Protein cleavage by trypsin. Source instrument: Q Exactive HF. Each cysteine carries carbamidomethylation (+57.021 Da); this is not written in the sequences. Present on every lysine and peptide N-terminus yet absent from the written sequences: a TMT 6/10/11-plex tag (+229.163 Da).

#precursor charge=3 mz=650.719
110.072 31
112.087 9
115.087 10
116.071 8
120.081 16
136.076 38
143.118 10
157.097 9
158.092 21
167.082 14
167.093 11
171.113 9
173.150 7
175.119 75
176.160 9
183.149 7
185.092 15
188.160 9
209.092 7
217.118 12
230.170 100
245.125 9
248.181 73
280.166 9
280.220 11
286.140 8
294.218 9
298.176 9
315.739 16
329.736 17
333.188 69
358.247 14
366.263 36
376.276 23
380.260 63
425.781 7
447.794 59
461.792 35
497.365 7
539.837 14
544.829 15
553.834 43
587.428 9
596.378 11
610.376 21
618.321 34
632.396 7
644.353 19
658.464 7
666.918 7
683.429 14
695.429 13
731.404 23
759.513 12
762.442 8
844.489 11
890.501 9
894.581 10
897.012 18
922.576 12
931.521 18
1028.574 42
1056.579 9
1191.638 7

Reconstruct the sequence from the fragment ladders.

The uncharged mass of the precursor at m/z 650.719 (3+) is 1949.135 Da.

In the y series, reading runs from the C-terminus and begins at water plus a proton (19.018):
y1 175.119: +156.101 = R
y3 333.188: +158.069 = a gap that may be A + S, or G + T (this step gives no order)
y 618.321: +285.133 = a gap that may be E + R, or V + W (this step gives no order)
y 731.404: +113.083 = L/I
y 844.489: +113.085 = L/I
y 931.521: +87.032 = S
y 1028.574: +97.053 = P
y 1191.638: +163.064 = Y
The gap from the last y ion to the whole peptide (MH+) is 758.50, which corresponds to an unread stretch

Series: b; read from: N-terminus; start: a proton (1.007):
b1 587.428: +586.421 = K(+229.16) with the terminal +229.16
b2 658.464: +71.036 = A
b3 759.513: +101.049 = T
b4 922.576: +163.063 = Y

The steps fix KATYPSLL[gap 285.133][gap 158.069]R, where a mass stands for residues that they leave open. Read L as L or I.

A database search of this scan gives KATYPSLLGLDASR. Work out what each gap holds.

285.133 Da is GLD, whose residues add up to 285.132.
158.069 Da is AS, whose residues add up to 158.069.
Its calculated mass is 1949.135 Da, and the precursor gives 1949.135.

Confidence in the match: almost certain
Annotation: immonium R-NH3 (112.09), immonium Y (136.08), int. LG-CO (143.12), int. PS-CO (157.10), y1-NH3 (158.09), int. PS-H2O (167.08), int. LG (171.11), y1 (175.12), int. PS (185.09), whole tag (230.17), y2-NH3 (245.13), int. PSL-H2O (280.17), int. GLD (286.14), b1²⁺ (294.22), int. PSL (298.18), b2²⁺ (329.74), y3 (333.19), b3²⁺ (380.26), b4²⁺ (461.79), b6-H2O²⁺ (544.83), b6²⁺ (553.83), b1 (587.43), b7²⁺ (610.38), y6 (618.32), b2 (658.46), b8²⁺ (666.92), b9²⁺ (695.43), y7 (731.40), b3 (759.51), y8 (844.49), a4 (894.58), b4 (922.58), y9 (931.52), y10 (1028.57), y11 (1191.64)